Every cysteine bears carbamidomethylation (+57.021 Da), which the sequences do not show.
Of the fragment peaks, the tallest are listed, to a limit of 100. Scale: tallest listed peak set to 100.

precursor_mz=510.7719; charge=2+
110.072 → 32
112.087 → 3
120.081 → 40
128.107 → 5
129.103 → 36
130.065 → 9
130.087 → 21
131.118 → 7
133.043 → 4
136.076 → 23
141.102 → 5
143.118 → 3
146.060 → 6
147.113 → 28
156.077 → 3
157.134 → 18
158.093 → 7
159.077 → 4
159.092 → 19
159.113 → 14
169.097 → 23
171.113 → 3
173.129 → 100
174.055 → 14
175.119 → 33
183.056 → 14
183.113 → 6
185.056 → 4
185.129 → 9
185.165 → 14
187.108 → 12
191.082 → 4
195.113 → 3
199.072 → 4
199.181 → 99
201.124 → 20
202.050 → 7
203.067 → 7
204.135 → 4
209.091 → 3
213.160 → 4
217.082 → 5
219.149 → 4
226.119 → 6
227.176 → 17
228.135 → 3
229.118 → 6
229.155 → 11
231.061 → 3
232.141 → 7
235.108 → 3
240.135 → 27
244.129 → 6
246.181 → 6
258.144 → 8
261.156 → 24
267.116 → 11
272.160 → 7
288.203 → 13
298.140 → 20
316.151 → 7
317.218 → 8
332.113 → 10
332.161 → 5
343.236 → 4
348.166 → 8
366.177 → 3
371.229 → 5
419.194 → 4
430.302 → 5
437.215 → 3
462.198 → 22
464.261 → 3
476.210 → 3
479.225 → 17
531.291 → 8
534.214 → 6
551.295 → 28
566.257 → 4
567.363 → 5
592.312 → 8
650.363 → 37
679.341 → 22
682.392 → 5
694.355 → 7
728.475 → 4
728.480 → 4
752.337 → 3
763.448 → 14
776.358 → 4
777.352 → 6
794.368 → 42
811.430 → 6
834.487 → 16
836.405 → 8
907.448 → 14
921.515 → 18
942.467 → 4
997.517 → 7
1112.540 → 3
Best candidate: LLDSLW(diox)NK (0.90)
Chemical formula: C46H73N11O15; Precursor error: +0.5 ppm; Bond coverage: 7 of 7; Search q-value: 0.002; Order not shown by the fragments: none
Labelled peaks:
129.10  y(1)-H2O
130.09  y(1)-NH3
147.11  y(1)
159.09  W immonium
199.18  a(2)
227.18  b(2)
244.13  y(2)-NH3
261.16  y(2)
298.14  internal-LDS-H2O
316.15  internal-LDS
419.19  internal-SLW(diox)
462.20  y(3)-NH3
479.23  y(3)
592.31  y(4)
679.34  y(5)
776.36  y(6)-H2O
794.37  y(6)
907.45  y(7)

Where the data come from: Species listed for the study: Spodoptera frugiperda and Trichoplusia ni. Sample details: strain: Sf21; material: cells; extract: tryptic peptides, high pH reversed-phase prefractionated; method: MaxQuant Andromeda peak list, HCD FTMS. Cleavage enzyme: trypsin. Fragment m/z values are singly charged equivalents where a charge could be assigned, and as recorded otherwise.